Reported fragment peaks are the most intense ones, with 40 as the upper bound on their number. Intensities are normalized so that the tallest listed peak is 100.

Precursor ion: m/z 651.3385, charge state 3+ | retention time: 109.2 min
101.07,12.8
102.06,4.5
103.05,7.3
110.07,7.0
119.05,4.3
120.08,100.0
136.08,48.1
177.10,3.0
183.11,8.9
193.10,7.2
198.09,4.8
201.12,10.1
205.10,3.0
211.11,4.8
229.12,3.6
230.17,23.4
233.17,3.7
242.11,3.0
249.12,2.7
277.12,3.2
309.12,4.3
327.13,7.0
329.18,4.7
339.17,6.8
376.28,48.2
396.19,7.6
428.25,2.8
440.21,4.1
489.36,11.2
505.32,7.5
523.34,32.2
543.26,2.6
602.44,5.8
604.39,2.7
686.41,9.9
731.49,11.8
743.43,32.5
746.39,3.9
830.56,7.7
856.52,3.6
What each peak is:
376.28,y1
523.34,y2
686.41,y3
743.43,y4
229.12,b2
211.11,b2-H2O
339.17,b3-H2O
396.19,b4-H2O
543.26,b5-H2O
102.06,a1
201.12,a2
329.18,a3
177.10,GF-CO internal
205.10,GF internal
249.12,TF internal
277.12,FE internal
101.07,imm. Q
120.08,imm. F
136.08,imm. Y
230.17,intact tag
Best match: EVQGFESATFLGYFK[+229.1629] (very likely)
Mods: a TMT 6/10/11-plex tag on K15; Formula: C90[13C]4H135N18[15N]O26; Monoisotopic mass: 1950.9930 Da; Mass error: +0.3 ppm; Explained intensity: 75%; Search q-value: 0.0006

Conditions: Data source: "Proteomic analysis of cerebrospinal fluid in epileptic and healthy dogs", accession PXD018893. Biological source: Canis lupus familiaris. Cerebrospinal fluid proteomes of healthy dogs, dogs with idiopathic epilepsy with or without antiepileptic medication, and dogs with seizures due to structural brain abnormalities were compared. Individual samples were TMT-labelled and multiplexed with a pooled internal standard. Sample conditions: material: cerebrospinal fluid. Protease used: trypsin. Acquired on Q Exactive Plus.